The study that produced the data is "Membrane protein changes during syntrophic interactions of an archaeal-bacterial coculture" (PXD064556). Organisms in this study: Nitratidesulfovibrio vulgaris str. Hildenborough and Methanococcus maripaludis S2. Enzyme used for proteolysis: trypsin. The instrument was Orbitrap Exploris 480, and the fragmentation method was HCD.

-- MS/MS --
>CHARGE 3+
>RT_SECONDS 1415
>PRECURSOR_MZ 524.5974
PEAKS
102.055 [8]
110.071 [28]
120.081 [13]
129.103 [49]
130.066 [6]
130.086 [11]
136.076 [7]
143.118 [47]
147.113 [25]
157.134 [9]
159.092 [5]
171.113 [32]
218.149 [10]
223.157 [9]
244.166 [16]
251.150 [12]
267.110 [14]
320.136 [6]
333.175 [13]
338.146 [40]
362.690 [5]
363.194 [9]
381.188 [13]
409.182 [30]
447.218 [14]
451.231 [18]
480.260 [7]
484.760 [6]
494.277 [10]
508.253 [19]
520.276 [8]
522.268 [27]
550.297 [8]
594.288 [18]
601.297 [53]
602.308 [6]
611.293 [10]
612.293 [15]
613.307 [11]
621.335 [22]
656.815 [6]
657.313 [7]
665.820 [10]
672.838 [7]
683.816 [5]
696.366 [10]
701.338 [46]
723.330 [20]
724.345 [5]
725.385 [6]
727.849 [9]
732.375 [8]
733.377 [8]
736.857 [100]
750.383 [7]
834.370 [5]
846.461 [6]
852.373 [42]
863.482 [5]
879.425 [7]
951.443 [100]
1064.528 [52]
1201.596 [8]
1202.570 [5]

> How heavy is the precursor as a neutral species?
In daltons, 1570.770, from (m/z − 1.00728) × 3.

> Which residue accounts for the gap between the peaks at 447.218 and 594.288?
Here the gap is 147.070, a match for phenylalanine (F) with its residue mass of 147.068.

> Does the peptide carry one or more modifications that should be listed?
No modifications to list.

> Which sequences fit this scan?
VAAEHIVEEFNGEK [99%]

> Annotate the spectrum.
736.857 -> y13++; 951.443 -> y8; 601.297 -> y10++; 1064.528 -> y9; 129.103 -> y1-H2O; 143.118 -> a2; 701.338 -> y12++; 852.373 -> y7; 338.146 -> internal-AEH; 171.113 -> b2; 409.182 -> internal-AAEH; 110.071 -> immonium H; 147.113 -> y1; 621.335 -> b6; 723.330 -> y6; 508.253 -> b5; 594.288 -> y5; 451.231 -> internal-AEHI; 447.218 -> y4; 267.110 -> internal-EH; 333.175 -> y3; 120.081 -> immonium F; 251.150 -> internal-HI; 130.086 -> y1-NH3; 611.293 -> b11-H2O++; 665.820 -> y11++; 727.849 -> y13-H2O++; 223.157 -> internal-HI-CO; 102.055 -> immonium E; 1201.596 -> y10; 657.313 -> y11-H2O++ iso1; 480.260 -> a5; 320.136 -> internal-AEH-H2O; 656.815 -> y11-H2O++; 130.066 -> y2-NH3++; 834.370 -> y7-H2O

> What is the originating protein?
Proteasome assembly chaperone family protein (MMP1611, Q6LWU3, Methanococcus maripaludis), residues 33 to 46.